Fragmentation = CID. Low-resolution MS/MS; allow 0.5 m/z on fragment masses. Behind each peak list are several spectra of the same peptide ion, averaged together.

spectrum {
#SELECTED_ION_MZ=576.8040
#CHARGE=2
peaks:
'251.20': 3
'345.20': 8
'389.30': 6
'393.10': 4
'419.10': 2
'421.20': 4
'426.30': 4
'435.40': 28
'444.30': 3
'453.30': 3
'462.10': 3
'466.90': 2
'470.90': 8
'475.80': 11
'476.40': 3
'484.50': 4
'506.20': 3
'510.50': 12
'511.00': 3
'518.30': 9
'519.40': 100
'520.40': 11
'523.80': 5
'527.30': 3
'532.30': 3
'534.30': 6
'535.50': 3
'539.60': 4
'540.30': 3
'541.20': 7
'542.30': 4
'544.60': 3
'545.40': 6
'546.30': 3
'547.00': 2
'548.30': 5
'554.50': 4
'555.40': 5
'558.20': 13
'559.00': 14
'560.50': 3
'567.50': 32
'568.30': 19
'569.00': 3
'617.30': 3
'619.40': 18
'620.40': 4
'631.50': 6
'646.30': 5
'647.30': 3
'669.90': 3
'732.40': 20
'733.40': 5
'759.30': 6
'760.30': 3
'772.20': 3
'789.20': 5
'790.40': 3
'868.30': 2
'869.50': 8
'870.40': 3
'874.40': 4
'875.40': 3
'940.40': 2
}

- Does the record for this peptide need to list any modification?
  No reportable modification.

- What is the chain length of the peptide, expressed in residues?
  A total of 10 residues.

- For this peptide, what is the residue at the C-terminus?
  R, arginine.

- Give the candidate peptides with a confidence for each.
  DPAHLTETLR
Probability: 0.99

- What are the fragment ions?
  389.30  y3
518.30  y4
619.40  y5
732.40  y6
869.50  y7
435.40  y7^2+
470.90  y8^2+
519.40  y9^2+
421.20  b4
534.30  b5
510.50  y9-H2O^2+
617.30  b6-H2O
567.50  parent-H2O^2+
620.40  y5 M+1
733.40  y6 M+1
870.40  y7 M+1

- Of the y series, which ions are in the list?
  y3, y4, y5, y6, y7, y8 and y9.

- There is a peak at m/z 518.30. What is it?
  The ion at m/z 518.30 is y4, corresponding to the last 4 residues (ETLR), charge 1+.

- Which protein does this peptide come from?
  DNA-directed RNA polymerase II subunit RPB2 (rpb2, Q02061), residues 578 to 587.

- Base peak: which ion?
  The signal at m/z 519.40 corresponds to y9^2+, namely the last 9 residues (PAHLTETLR), charge 2+.